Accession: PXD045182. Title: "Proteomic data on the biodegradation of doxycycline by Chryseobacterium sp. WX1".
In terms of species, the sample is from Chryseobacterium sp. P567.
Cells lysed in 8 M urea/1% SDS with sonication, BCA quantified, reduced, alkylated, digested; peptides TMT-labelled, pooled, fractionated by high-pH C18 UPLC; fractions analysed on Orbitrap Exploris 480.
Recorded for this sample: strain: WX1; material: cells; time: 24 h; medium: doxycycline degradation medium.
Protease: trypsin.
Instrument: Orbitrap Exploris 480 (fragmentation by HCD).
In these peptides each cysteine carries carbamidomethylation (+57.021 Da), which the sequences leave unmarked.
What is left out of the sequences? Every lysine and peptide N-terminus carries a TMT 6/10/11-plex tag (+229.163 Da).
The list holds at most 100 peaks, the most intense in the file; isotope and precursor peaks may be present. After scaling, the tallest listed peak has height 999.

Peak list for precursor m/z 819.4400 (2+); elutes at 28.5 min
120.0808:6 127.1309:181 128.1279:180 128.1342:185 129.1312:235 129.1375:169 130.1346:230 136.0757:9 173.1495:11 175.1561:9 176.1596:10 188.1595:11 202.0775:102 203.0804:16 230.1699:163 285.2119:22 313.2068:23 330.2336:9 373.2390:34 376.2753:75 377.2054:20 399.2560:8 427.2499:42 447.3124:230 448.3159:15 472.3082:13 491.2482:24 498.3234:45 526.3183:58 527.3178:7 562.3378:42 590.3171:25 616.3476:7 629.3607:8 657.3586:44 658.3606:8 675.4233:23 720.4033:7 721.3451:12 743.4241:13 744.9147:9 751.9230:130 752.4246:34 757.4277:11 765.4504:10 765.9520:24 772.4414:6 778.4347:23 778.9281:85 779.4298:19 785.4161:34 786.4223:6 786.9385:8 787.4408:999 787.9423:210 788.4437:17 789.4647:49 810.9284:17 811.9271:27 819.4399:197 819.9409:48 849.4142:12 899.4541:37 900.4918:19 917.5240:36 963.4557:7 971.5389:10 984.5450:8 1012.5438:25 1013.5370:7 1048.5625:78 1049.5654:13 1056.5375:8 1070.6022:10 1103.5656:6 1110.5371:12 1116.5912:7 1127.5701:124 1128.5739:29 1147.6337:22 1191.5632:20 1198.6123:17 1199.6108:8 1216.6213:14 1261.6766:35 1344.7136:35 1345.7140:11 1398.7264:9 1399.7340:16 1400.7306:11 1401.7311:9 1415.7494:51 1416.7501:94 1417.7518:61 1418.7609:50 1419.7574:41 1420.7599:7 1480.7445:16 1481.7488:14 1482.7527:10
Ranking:
#1 M(+15.99)NVMQNLDAK (confidence 99%)
PTMs: oxidation on M1
Matched intensity: 76%
Cleavages seen: 9 of 9
Measured neutral mass: 1636.865 Da
Order not shown by the fragments: none
Annotated peaks:
  127.1309 reporter ion
  128.1279 reporter ion
  128.1342 reporter ion
  129.1312 reporter ion
  129.1375 reporter ion
  130.1346 reporter ion
  230.1699 intact tag
  376.2753 y1
  377.2054 b1
  427.2499 b2-CH4SO
  447.3124 y2
  448.3159 y2 13C
  491.2482 b2
  526.3183 b3-CH4SO
  527.3178 b3-CH4SO 13C
  562.3378 y3
  590.3171 b3
  657.3586 b4-CH4SO
  658.3606 b4-CH4SO 13C
  675.4233 y4
  772.4414 y5-NH3
  785.4161 b5-CH4SO
  786.4223 b5-CH4SO 13C
  787.4408 precursor-CH4SO++
  787.9423 precursor-CH4SO++ 13C
  788.4437 precursor-CH4SO++ 13C2
  789.4647 y5
  810.9284 precursor-NH3++
  819.4399 precursor++
  819.9409 precursor++ 13C
  849.4142 b5
  899.4541 b6-CH4SO
  900.4918 y6-NH3
  917.5240 y6
  963.4557 b6
  1012.5438 b7-CH4SO
  1048.5625 y7
  1049.5654 y7 13C
  1127.5701 b8-CH4SO
  1128.5739 b8-CH4SO 13C
  1147.6337 y8
  1191.5632 b8
  1198.6123 b9-CH4SO
  1199.6108 b9-CH4SO 13C
  1261.6766 y9